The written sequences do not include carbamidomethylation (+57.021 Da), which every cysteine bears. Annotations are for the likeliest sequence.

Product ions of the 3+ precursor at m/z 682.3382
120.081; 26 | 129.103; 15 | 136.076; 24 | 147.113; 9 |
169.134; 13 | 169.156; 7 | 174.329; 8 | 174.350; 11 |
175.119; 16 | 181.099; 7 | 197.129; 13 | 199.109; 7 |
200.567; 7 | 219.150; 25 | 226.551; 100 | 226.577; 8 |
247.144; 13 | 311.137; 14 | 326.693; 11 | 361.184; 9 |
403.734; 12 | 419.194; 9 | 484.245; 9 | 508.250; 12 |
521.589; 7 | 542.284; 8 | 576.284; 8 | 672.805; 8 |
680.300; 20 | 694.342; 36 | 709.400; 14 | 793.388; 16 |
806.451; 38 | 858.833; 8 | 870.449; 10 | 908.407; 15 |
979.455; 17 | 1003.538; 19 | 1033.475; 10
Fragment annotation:
y1	175.12
y3	361.18
y3^2	181.10
y4	508.25
y6	680.30
y7	793.39
y8	908.41
y9	979.46
b2	199.11
b8	870.45
b9^2	484.25
y13-NH3^2	672.81
immonium F	120.08
immonium Y	136.08
Putative peptide: TPYKPPDAPVADLGDFADR 99%
Calculated mass: 2043.9902 Da
Precursor error: +1.3 ppm
Share of listed intensity explained: 32%
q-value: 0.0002

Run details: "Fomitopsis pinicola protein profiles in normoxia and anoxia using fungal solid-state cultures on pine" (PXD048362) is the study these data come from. Material from Fomitopsis pinicola was analysed. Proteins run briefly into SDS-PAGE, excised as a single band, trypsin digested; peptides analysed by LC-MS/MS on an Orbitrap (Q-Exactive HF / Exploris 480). Protein cleavage by trypsin. For these measurements the instrument was Orbitrap Exploris 480.